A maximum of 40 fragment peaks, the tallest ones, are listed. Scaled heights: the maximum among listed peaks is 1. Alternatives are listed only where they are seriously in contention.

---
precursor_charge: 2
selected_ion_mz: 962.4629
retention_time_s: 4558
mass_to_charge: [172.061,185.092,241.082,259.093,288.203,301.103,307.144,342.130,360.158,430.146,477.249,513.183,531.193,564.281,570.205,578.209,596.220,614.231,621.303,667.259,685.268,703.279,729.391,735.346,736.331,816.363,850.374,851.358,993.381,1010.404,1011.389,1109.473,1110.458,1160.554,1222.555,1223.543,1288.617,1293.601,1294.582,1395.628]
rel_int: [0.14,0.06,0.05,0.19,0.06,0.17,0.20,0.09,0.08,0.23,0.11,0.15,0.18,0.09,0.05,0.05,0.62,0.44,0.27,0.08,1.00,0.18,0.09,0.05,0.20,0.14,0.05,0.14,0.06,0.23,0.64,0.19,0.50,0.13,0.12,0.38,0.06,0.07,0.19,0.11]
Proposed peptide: MLDYLQGSGETPQTDIR
Reliability: 90%
PTMs: none
Calculated mass: 1922.9044 Da
Precursor error: +3.6 ppm
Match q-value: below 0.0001
Protein match: Neutral alpha-glucosidase AB (Ganab, Q8BHN3)
Species: Mus musculus
Neutral mass: 1922.911 Da
Order not shown by the fragments: M1-D3, Y4-L5, G7-T11, P12-D15, I16-R17
Peak identities: {"288.20": "y2", "360.16": "b3", "729.39": "y6", "1160.55": "y11", "1288.62": "y12"}

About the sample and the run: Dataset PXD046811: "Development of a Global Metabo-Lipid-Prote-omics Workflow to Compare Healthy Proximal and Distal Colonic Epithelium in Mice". Taxon: Mus musculus. MTBE/MeOH/NH4Cl extraction; protein pellet lysed in urea, reduced, alkylated, trypsin digested, C18 desalted; nanoLC Q Exactive HF-X, DDA, positive mode. Recorded for this sample: genotype: wild type; health: healthy. Cleaved with trypsin. Mass spectrometer Q Exactive HF-X, fragmentation HCD.